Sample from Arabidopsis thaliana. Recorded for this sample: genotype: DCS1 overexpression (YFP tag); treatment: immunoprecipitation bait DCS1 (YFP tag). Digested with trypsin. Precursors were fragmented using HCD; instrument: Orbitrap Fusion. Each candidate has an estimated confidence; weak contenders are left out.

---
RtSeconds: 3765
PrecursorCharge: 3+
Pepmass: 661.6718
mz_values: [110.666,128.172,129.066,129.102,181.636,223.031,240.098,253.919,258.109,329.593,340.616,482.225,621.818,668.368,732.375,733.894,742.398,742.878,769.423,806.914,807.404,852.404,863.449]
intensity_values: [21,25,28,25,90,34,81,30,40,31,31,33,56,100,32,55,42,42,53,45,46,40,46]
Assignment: EQLEQLSEEKTPEGLPR (confidence 90%)
Modifications: none | Calculated mass: 1981.9956 Da | Mass error: -1.0 ppm | Intensity explained: 48% | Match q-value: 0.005 | Observed mass: 1981.994 Da | Order taken from the database: E1-Q2, Q5-L6, S7-K10, P12-R17
Fragment assignments: 668.368: y6, 240.098: b2-H2O, 621.818: y11²⁺, 769.423: y7, 863.449: y15²⁺, 806.914: y14²⁺, 742.398: y13²⁺, 258.109: b2, 482.225: b4-H2O